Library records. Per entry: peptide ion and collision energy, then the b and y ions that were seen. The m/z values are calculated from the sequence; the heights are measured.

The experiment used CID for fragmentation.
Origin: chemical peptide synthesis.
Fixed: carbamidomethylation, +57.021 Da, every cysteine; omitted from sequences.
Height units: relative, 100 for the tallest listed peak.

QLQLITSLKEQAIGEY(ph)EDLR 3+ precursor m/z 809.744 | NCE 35
242.1499, 2 b_2
288.2030, 19 y_2
370.2085, 4 b_3
403.2299, 1 y_3
452.6761, 1 y_6^2+
481.1868, 10 y_7^2+
483.2926, 5 b_4
532.2725, 4 y_4
537.7288, 15 y_8^2+
573.2474, 4 y_9^2+
577.8426, 2 b_10^2+
596.3766, 8 b_5
637.2767, 2 y_10^2+
641.8719, 2 b_11^2+
677.3904, 14 b_12^2+
697.4243, 6 b_6
701.7980, 2 y_11^2+
733.9325, 14 b_13^2+
762.4432, 4 b_14^2+
765.8454, 11 y_12^2+
775.3022, 100 y_5
784.4564, 4 b_7
822.3875, 6 y_13^2+
826.9645, 1 b_15^2+
865.9035, 13 y_14^2+
897.5404, 4 b_8
904.3448, 8 y_6
916.4273, 40 y_15^2+
948.4794, 2 b_16^2+
961.3663, 98 y_7
972.9694, 36 y_16^2+
1013.0007, 2 b_17^2+
1029.5114, 29 y_17^2+
1070.5142, 8 b_18^2+
1074.4503, 15 y_8
1093.5406, 18 y_18^2+
1127.0562, 2 b_19^2+
1145.4874, 6 y_9
1150.0826, 2 y_19^2+
1154.6780, 1 b_10
1282.7366, 2 b_11
1353.7737, 3 b_12
1402.5886, 1 y_11
1466.8577, 3 b_13

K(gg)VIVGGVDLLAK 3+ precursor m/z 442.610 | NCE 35
147.1128, 4 y_1
218.1499, 13 y_2
228.1525, 2 b_3^2+
277.6867, 11 b_4^2+
280.1761, 6 y_5^2+
306.1974, 9 b_5^2+
329.7103, 20 y_6^2+
331.2340, 15 y_3
334.7081, 10 b_6^2+
342.2136, 14 b_2
358.2211, 23 y_7^2+
384.2423, 51 b_7^2+
386.7318, 92 y_8^2+
436.2660, 24 y_9^2+
455.2976, 43 b_3
492.8080, 11 y_10^2+
498.2979, 16 b_9^2+
542.3422, 4 y_11^2+
554.3660, 54 b_4
559.3450, 100 y_5
590.3585, 10 b_11^2+
611.3875, 14 b_5
658.4134, 11 y_6
668.4090, 35 b_6
715.4349, 19 y_7
767.4774, 4 b_7
772.4564, 36 y_8
871.5247, 4 y_9
882.5043, 1 b_8

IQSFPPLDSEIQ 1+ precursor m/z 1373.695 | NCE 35
783.4399, 3 b_7
801.3989, 2 y_7
898.4517, 100 y_8
985.4989, 2 b_9
1045.5200, 11 y_9
1114.5415, 9 b_10
1132.5521, 9 y_10
1227.6256, 18 b_11

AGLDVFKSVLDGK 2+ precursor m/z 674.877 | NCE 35
204.1343, 24 y_2
242.1499, 4 b_3
319.1612, 14 y_3
357.1768, 25 b_4
373.7240, 1 y_7^2+
432.2453, 14 y_4
447.2582, 3 y_8^2+
456.2453, 15 b_5
459.2582, 4 b_9^2+
496.7924, 11 y_9^2+
531.3137, 9 y_5
554.3058, 39 y_10^2+
573.3137, 1 b_11^2+
601.8244, 4 b_12^2+
603.3137, 15 b_6
610.8479, 32 y_11^2+
618.3457, 56 y_6
639.3586, 26 y_12^2+
731.4086, 9 b_7
746.4407, 44 y_7
818.4407, 8 b_8
893.5091, 100 y_8
917.5091, 13 b_9
992.5775, 34 y_9
1030.5931, 22 b_10
1107.6045, 18 y_10
1145.6201, 96 b_11
1202.6416, 8 b_12
1220.6885, 9 y_11

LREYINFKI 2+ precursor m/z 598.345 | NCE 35
260.1969, 10 y_2
261.1577, 2 y_4^2+
270.1924, 5 b_2
338.1949, 2 b_5^2+
395.2163, 2 b_6^2+
399.2350, 3 b_3
407.2653, 6 y_3
463.7527, 1 y_7^2+
468.7505, 11 b_7^2+
521.3082, 10 y_4
532.7980, 36 b_8^2+
541.8033, 51 y_8^2+
562.2984, 20 b_4
634.3923, 1 y_5
675.3824, 32 b_5
789.4254, 39 b_6
926.4982, 3 y_7
936.4938, 100 b_7
1064.5887, 8 b_8

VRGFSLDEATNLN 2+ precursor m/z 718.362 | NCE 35
246.1448, 4 y_2
256.1768, 2 b_2
360.1878, 3 y_3
460.2667, 5 b_4
461.2354, 5 y_4
532.2725, 4 y_5
538.7722, 2 b_10^2+
547.2987, 3 b_5
595.7936, 17 b_11^2+
652.3357, 100 b_12^2+
660.3828, 10 b_6
661.3151, 7 y_6
775.4097, 11 b_7
776.3421, 6 y_7
889.4261, 2 y_8
904.4523, 15 b_8
975.4894, 20 b_9
976.4582, 9 y_9
1076.5371, 15 b_10
1180.5481, 3 y_11
1190.5801, 16 b_11
1303.6641, 5 b_12

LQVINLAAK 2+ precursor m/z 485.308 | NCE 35
218.1499, 3 y_2
242.1499, 58 b_2
289.1870, 2 y_3
341.2183, 20 b_3
402.2711, 2 y_4
428.7662, 8 y_8^2+
454.3024, 4 b_4
516.3140, 10 y_5
629.3981, 48 y_6
728.4665, 100 y_7
752.4665, 3 b_7
823.5036, 2 b_8
856.5251, 2 y_8

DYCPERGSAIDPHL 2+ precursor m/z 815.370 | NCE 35
269.1608, 3 y_2
279.0975, 3 b_2
366.2136, 33 y_3
439.1282, 1 b_3
481.2405, 2 y_4
665.2236, 1 b_5
676.3248, 1 y_12^2+
749.8226, 12 b_13^2+
757.8564, 9 y_13^2+
965.3782, 2 b_8
1036.4153, 1 b_9
1149.4994, 14 b_10
1191.6117, 2 y_11
1264.5262, 100 b_11
1361.5791, 1 b_12